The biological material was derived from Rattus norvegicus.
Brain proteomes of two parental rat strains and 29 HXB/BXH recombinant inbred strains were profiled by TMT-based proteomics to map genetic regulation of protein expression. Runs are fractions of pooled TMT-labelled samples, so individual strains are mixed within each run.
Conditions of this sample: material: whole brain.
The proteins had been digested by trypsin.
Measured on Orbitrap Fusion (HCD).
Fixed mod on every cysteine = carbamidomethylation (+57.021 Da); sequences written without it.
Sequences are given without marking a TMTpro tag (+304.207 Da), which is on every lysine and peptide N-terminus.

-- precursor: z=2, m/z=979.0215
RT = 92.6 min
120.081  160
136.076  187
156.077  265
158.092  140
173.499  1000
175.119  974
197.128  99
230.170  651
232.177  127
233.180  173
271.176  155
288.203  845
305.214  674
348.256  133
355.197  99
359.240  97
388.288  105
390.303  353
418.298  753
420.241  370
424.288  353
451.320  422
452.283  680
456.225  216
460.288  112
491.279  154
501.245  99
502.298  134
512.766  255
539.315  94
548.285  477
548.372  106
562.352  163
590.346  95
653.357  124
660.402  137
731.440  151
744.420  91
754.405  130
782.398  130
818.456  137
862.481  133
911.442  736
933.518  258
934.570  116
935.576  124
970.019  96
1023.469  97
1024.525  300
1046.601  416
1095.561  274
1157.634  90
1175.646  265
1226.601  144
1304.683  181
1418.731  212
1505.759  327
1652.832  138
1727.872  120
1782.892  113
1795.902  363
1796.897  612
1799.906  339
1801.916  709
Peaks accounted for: y1 175.119; y2 288.203; y3 359.240; y4 460.288; y6 660.402; y7 731.440; y8 862.481; y9 933.518; y10 1046.601; y11 1175.646; y12 1304.683; y13 1418.731; y14 1505.759; b1 452.283; b2 539.315; b3 653.357; b4 782.398; b5 911.442; b6 1024.525; b7 1095.561; b8 1226.601; y1-NH3 158.092; y2-NH3 271.176; y11-H2O 1157.634; a1 424.288; a4 754.405; p-H2O^2 970.019; F immonium 120.081; intact tag 305.214
Ranked matches:
- FSNEEIAMATVTALR: 0.99
Modifications: only the fixed ones; Explained intensity: 47%; Bond coverage: 13 of 14; Observed mass: 1956.028 Da; Residues the ladder does not order: T10-V11